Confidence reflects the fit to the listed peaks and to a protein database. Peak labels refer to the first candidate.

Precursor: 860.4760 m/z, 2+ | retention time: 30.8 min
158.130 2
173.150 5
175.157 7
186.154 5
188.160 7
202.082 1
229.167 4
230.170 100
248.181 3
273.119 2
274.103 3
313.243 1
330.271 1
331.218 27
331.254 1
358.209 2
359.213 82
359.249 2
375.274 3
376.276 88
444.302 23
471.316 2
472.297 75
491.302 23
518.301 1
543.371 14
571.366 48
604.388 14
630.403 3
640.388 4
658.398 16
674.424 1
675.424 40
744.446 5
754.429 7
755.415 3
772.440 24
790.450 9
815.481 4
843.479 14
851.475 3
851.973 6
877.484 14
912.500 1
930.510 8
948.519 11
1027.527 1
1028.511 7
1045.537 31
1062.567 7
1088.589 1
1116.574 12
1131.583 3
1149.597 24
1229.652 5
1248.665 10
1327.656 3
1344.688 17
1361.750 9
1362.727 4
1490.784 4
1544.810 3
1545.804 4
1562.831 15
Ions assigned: 376.276 is y1+ +K[+229.1629], 491.302 is y2+ +D, 604.388 is y3+ +L, 675.424 is y4+ +A, 790.450 is y5+ +D, 877.484 is y6+ +S, 948.519 is y7+ +A, 1062.567 is y8+ +N, 1149.597 is y9+ +S, 1248.665 is y10+ +V, 1361.750 is y11+ +L, 359.213 is b1+ +[+229.1629]-E, 472.297 is b2+ +L, 571.366 is b3+ +V, 658.398 is b4+ +S, 772.440 is b5+ +N, 843.479 is b6+ +A, 930.510 is b7+ +S, 1045.537 is b8+ +D, 1116.574 is b9+ +A, 1229.652 is b10+ +L, 1344.688 is b11+ +D, 359.249 is y1-NH3+, 1131.583 is y9-H2O+, 640.388 is b4-H2O+, 754.429 is b5-H2O+, 755.415 is b5-NH3+, 912.500 is b7-H2O+, 1027.527 is b8-H2O+, 1028.511 is b8-NH3+, 1327.656 is b11-NH3+, 331.218 is a1+, 444.302 is a2+, 543.371 is a3+, 630.403 is a4+, 744.446 is a5+, 815.481 is a6+, 851.475 is prec-H2O++, 851.973 is prec-NH3++, 202.082 is internal SN, 273.119 is internal SNA, 274.103 is internal ASD, 230.170 is intact tag
Candidates, best first: {"[+229.1629]-ELVSNASDALDK[+229.1629]": 0.99}
Calculated monoisotopic mass: 1718.9456 Da | Mass error: -4.8 ppm | Bonds covered: 11 of 11 | Source protein: Heat shock protein HSP 90-beta (hsp90ab1, O57521) | Location: 41-52 | Taxon: Danio rerio | Observed mass: 1718.937 Da | Stretches of unproven order: none

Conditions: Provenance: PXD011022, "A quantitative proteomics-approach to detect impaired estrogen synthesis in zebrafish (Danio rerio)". Material from Danio rerio was analysed. The sample: material: testis; time: 21 days exposure. The protein sample was treated with trypsin for digestion. The measurements were made on Q Exactive.